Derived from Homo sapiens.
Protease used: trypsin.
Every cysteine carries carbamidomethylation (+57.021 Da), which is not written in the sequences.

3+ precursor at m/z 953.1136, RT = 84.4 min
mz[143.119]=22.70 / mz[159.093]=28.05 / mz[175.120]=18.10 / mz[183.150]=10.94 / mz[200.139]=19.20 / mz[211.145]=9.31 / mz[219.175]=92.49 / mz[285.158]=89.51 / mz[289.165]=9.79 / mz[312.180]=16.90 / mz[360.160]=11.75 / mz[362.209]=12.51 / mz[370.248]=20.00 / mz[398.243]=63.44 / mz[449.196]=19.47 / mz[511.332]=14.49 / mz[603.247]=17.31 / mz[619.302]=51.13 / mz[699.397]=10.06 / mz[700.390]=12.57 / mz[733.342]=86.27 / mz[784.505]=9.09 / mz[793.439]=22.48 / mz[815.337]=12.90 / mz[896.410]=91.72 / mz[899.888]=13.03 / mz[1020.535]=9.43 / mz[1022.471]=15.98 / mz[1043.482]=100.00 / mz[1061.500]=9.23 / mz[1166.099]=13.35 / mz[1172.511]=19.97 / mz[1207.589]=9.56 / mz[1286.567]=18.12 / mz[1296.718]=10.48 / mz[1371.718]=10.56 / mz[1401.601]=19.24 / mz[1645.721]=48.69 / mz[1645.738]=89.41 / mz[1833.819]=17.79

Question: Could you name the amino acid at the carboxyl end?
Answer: The residue is arginine (R).

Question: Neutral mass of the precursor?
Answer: Evaluating 3 × (m/z − 1.00728) gives 2856.319 Da.

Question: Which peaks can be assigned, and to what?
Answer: 175.12 [y1 +R], 289.17 [y2 +N], 449.20 [y3 +C], 619.30 [y5 +GL], 733.34 [y6 +N], 896.41 [y7 +Y], 1043.48 [y8 +F], 1172.51 [y9 +E], 1286.57 [y10 +N], 1401.60 [y11 +D], 1645.72 [y13 +PF], 1833.82 [y15 +ST], 1022.47 [y17^2 +PL], 285.16 [b3 +GIN], 398.24 [b4 +I], 511.33 [b5 +L], 699.40 [b7 +GM], 143.12 [a2], 370.25 [a4], 183.15 [PL-CO internal], 211.15 [PL internal], 360.16 [PFD internal], 603.25 [PFDNE internal]

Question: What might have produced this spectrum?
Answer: GINILGMDPLSTPFDNEFYNGLCNR - 99%

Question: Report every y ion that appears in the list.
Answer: y1, y2, y3, y5, y6, y7, y8, y9, y10, y11, y13, y15 and y17.

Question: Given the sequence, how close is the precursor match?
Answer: Using the theoretical m/z of 953.1143, one obtains an error of -0.7 ppm.